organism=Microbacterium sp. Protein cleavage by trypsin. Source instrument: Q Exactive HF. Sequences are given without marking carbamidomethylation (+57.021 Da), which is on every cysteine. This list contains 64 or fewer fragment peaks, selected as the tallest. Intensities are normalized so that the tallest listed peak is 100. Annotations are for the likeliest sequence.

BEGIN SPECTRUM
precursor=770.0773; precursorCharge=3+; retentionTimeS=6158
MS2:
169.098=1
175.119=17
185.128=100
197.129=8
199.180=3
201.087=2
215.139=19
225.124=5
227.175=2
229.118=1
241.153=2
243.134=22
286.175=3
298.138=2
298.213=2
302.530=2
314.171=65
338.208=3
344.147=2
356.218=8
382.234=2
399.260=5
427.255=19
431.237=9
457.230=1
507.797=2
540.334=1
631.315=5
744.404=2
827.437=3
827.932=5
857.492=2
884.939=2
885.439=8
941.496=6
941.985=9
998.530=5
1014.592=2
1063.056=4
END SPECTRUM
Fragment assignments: 169.098 -> PA internal, 175.119 -> y(1), 185.128 -> b(2), 199.180 -> LL-CO internal, 201.087 -> AE internal, 215.139 -> LE-CO internal, 225.124 -> LE-H2O internal, 227.175 -> LL internal, 229.118 -> LD internal, 243.134 -> LE internal, 286.175 -> a(3), 298.138 -> PAE internal, 298.213 -> ILA internal, 314.171 -> b(3), 338.208 -> LEL-H2O internal, 344.147 -> LDD internal, 356.218 -> LEL internal, 399.260 -> a(4), 427.255 -> b(4), 431.237 -> y(4), 457.230 -> LLDD internal, 540.334 -> b(5), 631.315 -> y(6), 744.404 -> y(7), 827.437 -> y(15)(2+), 827.932 -> y(15)(2+) isotope, 857.492 -> y(8), 884.939 -> y(16)(2+), 941.496 -> y(17)(2+)
Potential peptides:
1. ALELLDDPAELDRILAENAAR 0.99
Precursor error: +1.3 ppm; Matched intensity: 88%; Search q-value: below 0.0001; From protein: Tryptophan--tRNA ligase (trpS, A0AAJ5VDB3); Location: 292-312; Neutral mass: 2307.210 Da